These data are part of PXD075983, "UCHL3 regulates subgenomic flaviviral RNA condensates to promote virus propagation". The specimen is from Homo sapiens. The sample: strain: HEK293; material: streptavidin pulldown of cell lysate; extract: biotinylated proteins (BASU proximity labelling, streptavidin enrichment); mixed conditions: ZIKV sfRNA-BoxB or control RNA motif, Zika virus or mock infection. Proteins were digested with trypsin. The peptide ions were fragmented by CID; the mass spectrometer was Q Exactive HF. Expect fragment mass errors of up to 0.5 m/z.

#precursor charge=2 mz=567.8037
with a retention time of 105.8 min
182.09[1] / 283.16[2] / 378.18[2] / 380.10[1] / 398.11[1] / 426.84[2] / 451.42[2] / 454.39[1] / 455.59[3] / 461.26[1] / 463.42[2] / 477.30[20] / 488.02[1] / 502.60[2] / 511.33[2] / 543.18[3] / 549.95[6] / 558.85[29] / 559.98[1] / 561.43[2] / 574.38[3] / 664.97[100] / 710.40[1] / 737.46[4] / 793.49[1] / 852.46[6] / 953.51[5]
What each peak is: 182.09: y1, 283.16: y2, 398.11: y3, 543.18: y4-H2O, 558.85: p-H2O(2+), 574.38: b3, 737.46: b4, 852.46: b5, 953.51: b6
Best candidate: [+304.2071]-VGLYDTY, 0.99
Error: -0.1 ppm | Source protein: Gem-associated protein 5 (GEMIN5, Q8TEQ6) | Protein's organism: Homo sapiens | Termini: one end was not made by the enzyme